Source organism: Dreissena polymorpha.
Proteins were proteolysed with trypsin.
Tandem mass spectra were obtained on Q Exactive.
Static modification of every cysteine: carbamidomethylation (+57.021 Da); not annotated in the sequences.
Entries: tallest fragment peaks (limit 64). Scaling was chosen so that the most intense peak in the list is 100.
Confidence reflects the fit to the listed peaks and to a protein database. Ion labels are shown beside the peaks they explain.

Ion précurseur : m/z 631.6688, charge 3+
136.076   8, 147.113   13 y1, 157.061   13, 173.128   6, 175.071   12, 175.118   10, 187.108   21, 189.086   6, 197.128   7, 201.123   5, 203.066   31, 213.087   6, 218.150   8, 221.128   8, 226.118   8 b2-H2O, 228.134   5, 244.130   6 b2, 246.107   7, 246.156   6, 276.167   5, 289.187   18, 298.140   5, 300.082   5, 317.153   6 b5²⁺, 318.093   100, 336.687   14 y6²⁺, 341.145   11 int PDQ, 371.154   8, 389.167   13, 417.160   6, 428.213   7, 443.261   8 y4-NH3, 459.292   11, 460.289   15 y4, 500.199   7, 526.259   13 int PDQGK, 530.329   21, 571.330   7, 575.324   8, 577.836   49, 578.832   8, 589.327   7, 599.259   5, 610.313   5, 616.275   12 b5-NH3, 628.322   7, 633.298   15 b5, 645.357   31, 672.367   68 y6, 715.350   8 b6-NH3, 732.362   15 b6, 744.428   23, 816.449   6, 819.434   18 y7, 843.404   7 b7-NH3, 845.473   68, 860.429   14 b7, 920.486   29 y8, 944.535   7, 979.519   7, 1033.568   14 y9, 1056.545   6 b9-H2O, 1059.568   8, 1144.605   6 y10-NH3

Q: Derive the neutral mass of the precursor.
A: 1891.985 Da, the result of (m/z minus 1.00728) times 3.

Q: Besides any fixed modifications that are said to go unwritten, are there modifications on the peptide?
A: No, none.

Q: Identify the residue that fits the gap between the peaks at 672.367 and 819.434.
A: A difference of 147.067 is observed; it matches phenylalanine (F), residue mass 147.068.

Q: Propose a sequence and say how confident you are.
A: DKFNQVQITFPDQGKK
Chance of being right: 0.99
Alternative assignments: n/a
Probable co-eluting peptide: SDDVTVDAGLAAK, charge 2, m/z 631.32; its peaks: b2 203.066; y2 218.150; y3 289.187; b3 318.093; b4 417.160; y5 459.292; y6 530.329; y7 645.357; y8 744.428; y9 845.473; y10 944.535; y11 1059.568